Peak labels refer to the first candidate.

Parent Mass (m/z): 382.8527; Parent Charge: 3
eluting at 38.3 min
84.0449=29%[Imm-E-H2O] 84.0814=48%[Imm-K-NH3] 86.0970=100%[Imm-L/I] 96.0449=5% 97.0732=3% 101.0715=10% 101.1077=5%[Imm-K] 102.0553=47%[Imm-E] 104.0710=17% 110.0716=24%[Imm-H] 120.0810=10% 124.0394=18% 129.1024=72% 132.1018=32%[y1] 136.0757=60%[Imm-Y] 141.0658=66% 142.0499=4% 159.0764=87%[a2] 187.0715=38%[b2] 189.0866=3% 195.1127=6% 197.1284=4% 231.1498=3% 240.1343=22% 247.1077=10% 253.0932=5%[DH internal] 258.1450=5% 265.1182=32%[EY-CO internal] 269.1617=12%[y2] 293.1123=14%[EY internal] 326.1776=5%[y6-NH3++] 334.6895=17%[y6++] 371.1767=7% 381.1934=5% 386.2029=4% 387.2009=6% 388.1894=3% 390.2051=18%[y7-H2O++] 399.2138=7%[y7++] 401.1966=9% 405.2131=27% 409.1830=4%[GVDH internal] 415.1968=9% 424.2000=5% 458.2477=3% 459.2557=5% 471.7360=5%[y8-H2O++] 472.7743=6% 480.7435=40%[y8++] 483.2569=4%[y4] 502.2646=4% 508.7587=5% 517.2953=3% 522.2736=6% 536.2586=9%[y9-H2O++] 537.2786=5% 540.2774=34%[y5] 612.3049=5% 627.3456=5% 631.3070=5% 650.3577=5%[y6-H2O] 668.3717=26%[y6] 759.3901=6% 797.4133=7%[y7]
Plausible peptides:
1) GEYEKGVDHL (secure)
Elemental formula: C50H75N13O18
From protein: Mitochondrial import receptor subunit TOM20 homolog (TOMM20, Q15388)
Organism: Homo sapiens
Measured neutral mass: 1145.536 Da
Probable co-eluting peptide: KEFPEKQEL (3+), giving b2 258.1450, b3 405.2131, b4 502.2646, y4 517.2953, b5 631.3070

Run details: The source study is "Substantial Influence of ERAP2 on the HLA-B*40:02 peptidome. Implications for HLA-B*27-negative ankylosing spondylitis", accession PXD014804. Organism: Homo sapiens. Sample conditions: strain: HMy2.C1R transfected with HLA-B*40:02; material: B lymphoblastoid cells; extract: HLA class I-bound peptides (W6/32 immunoaffinity, acid elution). A protease was not used on the sample before the peptides were measured. The peptide ions were fragmented by HCD; the mass spectrometer was Q Exactive.